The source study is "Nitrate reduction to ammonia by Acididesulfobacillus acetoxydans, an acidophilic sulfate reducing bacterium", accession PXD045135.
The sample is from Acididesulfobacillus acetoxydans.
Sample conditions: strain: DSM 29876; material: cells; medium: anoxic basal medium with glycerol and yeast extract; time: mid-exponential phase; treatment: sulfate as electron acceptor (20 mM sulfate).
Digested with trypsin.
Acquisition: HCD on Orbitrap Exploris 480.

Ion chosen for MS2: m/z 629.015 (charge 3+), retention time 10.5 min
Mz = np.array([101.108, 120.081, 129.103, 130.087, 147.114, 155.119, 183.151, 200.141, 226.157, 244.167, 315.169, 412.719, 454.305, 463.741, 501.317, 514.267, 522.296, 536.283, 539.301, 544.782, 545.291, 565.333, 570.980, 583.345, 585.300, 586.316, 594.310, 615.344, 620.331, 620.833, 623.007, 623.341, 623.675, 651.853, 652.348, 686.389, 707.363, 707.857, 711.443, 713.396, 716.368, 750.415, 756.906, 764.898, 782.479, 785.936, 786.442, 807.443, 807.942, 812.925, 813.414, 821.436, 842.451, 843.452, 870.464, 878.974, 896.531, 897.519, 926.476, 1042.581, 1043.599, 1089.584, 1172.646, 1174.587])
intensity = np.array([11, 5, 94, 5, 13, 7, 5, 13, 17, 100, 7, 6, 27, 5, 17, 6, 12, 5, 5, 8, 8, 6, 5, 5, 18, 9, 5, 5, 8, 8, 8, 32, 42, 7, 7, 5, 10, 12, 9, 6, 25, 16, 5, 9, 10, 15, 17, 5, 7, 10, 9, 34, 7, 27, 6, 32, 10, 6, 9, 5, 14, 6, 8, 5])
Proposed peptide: KADAGAAKEFNAKEPLPK 99%
PTMs: none | Elemental formula: C84H137N23O26 | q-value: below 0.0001 | Protein's organism: Acididesulfobacillus acetoxydans | Precursor neutral mass: 1884.023 Da | Residues whose order the peaks leave open: G5-A6
Identified fragments: 147.114 y_1; 244.167 y_2; 454.305 y_4; 583.345 y_5; 711.443 y_6; 782.479 y_7; 896.531 y_8; 1043.599 y_9; 522.296 y_9^2+; 1172.646 y_10; 686.389 y_12^2+; 750.415 y_14^2+; 785.936 y_15^2+; 843.452 y_16^2+; 878.974 y_17^2+; 586.316 y_17^3+; 200.141 b_2; 315.169 b_3; 514.267 b_6; 585.300 b_7; 713.396 b_8; 842.451 b_9; 1174.587 b_12; 651.853 b_13^2+; 716.368 b_14^2+; 764.898 b_15^2+; 821.436 b_16^2+; 129.103 y_1-H2O; 130.087 y_1-NH3; 226.157 y_2-H2O; 565.333 y_5-H2O; 870.464 y_17-NH3^2+; 412.719 b_9-H2O^2+; 707.363 b_14-H2O^2+; 707.857 b_14-NH3^2+; 812.925 b_16-NH3^2+; 101.108 a_1; 623.007 prec-H2O^3+; 623.341 prec-NH3^3+; 120.081 immonium F; 623.675 prec-NH3^3+ iso1; 786.442 y_15^2+ iso1